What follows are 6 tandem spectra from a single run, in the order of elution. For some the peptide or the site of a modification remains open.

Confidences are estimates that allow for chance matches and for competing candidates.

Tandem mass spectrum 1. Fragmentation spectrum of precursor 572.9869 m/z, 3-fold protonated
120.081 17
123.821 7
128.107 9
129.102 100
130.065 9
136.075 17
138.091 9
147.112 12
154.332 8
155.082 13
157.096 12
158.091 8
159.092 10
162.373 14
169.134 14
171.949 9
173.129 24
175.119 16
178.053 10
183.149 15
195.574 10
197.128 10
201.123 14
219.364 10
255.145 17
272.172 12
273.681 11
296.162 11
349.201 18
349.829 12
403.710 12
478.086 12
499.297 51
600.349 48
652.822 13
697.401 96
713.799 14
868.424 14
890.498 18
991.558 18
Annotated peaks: y1 at 175.12; y2 at 272.17; y5 at 499.30; y6 at 600.35; y7 at 697.40; y7++ at 349.20; b2 at 201.12; y1-NH3 at 158.09; y2-NH3 at 255.15; a2 at 173.13; int. GV-CO at 129.10; int. GV at 157.10; int. VP-CO at 169.13; int. VP at 197.13; imm. Y at 136.08
Suggested sequence: VTTSRIPYTPTAGVPR via the M+1 peak (confidence 90%)
Calculated mass: 1714.9366 Da
Order not fixed by the main ion series: V1-T2, T3-T9, A12-V14

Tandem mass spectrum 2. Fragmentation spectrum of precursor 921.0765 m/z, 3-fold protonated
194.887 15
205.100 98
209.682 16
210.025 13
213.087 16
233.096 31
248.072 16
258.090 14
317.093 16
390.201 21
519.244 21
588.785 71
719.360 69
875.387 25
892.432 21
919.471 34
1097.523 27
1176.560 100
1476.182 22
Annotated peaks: y3 at 390.20; y4 at 519.24; y6 at 719.36; y8 at 919.47; y10 at 1176.56; y10++ at 588.79; y19++ at 1097.52; b2 at 233.10; a2 at 205.10; int. PD at 213.09; int. SC(+57.02) at 248.07; int. C(+57.02)P at 258.09
Suggested sequence: TMSSC(+57.02)PDVKTSFENPC(+57.02)SLSIENEK via the M+1 peak (confidence 90%)
Calculated mass: 2759.2088 Da
Order not fixed by the main ion series: T1-M2, S3-C5, P6-N14, P15-C16, S17-L18, S19-I20, N22-K24

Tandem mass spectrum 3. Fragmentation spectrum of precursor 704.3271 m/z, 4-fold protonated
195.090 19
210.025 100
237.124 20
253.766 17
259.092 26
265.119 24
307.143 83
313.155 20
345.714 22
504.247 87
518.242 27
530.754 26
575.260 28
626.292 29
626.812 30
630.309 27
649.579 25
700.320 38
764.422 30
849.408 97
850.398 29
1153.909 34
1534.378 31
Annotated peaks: y2 at 307.14; y12++ at 700.32; b7 at 849.41; b8++ at 518.24; b9++ at 575.26
Suggested sequence: KRC(+57.02)EAFGWNTYVVDGHDVEELC(+57.02)K via the M+2 peak (confidence 60%) / anything else (confidence 40%)

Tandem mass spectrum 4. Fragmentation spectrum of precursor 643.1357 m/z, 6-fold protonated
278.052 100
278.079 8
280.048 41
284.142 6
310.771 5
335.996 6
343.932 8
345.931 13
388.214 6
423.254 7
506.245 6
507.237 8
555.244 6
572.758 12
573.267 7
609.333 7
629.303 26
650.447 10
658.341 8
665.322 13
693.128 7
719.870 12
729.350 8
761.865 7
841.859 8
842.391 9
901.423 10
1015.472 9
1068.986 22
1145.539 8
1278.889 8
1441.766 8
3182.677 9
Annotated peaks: y5 at 658.34; y7 at 901.42; y9++ at 572.76; y10++ at 629.30; y12++ at 729.35; y8-H2O++ at 506.25
Suggested sequence: FAFSC(+57.02)LGGTDQVKHENEVDLFEAIDQNESMHKR via the M+2 peak (confidence 55%) / anything else (confidence 45%)

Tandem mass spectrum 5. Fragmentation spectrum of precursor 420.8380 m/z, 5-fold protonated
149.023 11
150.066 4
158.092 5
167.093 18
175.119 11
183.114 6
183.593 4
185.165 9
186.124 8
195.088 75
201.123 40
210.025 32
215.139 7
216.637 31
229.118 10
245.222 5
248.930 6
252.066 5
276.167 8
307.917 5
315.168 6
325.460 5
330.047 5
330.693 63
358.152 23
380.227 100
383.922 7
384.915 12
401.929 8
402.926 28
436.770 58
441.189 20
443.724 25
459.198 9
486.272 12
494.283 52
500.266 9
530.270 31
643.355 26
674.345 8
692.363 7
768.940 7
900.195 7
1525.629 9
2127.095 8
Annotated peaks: y1 at 175.12; y2 at 276.17; y3++ at 216.64; y5++ at 330.69; y6++ at 380.23; y7++ at 436.77; y8++ at 494.28; b2 at 195.09; b3 at 358.15; b4 at 459.20; b8++ at 443.72; b9++ at 500.27; y1-NH3 at 158.09; y4-NH3 at 530.27; y5-NH3 at 643.36; b4-H2O at 441.19; a2 at 167.09; int. GK at 186.12; int. ID-CO at 201.12; int. TI at 215.14; int. ID at 229.12; int. GKE at 315.17
Suggested sequence: GHYTIGKEIIDIVLDRTR via the M+1 peak (confidence 50%) / GHYTIGKEIIDLVLDRTR via the M+1 peak (confidence 50%)

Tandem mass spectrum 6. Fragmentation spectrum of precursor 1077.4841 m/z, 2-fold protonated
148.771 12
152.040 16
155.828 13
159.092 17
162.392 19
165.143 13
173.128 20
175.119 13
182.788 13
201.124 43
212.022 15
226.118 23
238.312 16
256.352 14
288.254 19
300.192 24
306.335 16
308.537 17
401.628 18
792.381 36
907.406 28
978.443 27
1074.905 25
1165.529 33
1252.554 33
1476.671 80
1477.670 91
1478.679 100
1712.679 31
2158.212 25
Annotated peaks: y1 at 175.12; y6 at 792.38; y7 at 907.41; y8 at 978.44; y12 at 1476.67; b2 at 201.12; b3 at 300.19; a2 at 173.13; imm. W at 159.09; y12 isotope at 1477.67; y12 2nd isotope at 1478.68
Suggested sequence: SLVTDC(+57.02)PQSWADC(+57.02)VTWAR via the M+2 peak (confidence 90%)
Calculated mass: 2150.9514 Da
Order not fixed by the main ion series: S1-L2, T4-C6, P7-W10, C13-A17

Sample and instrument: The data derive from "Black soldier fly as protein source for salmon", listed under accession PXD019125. In terms of species, the sample is from Salmo salar. Skin mucus soluble protein (20 µg in PBS, pH 8 with ammonium bicarbonate) digested with trypsin overnight; nanoLC (Ultimate 3000) coupled to Q Exactive LC-MS/MS; MaxQuant label-free (MaxLFQ) quantification against salmon proteome. Protein cleavage by trypsin. Instrument: Q Exactive (fragmentation by HCD).